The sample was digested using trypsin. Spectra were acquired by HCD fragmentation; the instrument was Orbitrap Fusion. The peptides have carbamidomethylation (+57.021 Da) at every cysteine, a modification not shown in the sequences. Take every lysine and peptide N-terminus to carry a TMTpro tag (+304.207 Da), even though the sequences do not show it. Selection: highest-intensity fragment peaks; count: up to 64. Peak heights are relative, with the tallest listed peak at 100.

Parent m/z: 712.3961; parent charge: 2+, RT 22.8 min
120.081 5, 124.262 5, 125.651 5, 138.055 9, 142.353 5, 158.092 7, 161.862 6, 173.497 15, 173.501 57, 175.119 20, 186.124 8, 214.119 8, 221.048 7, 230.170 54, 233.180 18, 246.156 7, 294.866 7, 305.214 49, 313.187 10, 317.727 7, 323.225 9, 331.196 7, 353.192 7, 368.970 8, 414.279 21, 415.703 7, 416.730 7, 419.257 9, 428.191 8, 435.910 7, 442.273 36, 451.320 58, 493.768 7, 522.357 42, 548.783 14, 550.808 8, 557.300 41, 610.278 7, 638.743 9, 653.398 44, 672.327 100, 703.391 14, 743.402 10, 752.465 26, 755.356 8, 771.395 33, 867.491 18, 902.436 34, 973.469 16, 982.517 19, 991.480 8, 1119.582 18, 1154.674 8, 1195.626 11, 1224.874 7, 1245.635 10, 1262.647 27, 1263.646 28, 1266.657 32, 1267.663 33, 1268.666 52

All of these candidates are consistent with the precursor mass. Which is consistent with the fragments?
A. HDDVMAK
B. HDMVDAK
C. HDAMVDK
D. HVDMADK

A; HDDVMAK.

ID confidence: very strong
Fragment annotation:
| m/z | ion |
|---|---|
| 305.21 | whole tag |
| 414.28 | a1 |
| 442.27 | b1 |
| 451.32 | y1 |
| 522.36 | y2 |
| 557.30 | b2 |
| 653.40 | y3 |
| 672.33 | b3 |
| 703.39 | precursor-H2O++ |
| 743.40 | a4 |
| 752.47 | y4 |
| 771.40 | b4 |
| 867.49 | y5 |
| 902.44 | b5 |
| 973.47 | b6 |
| 982.52 | y6 |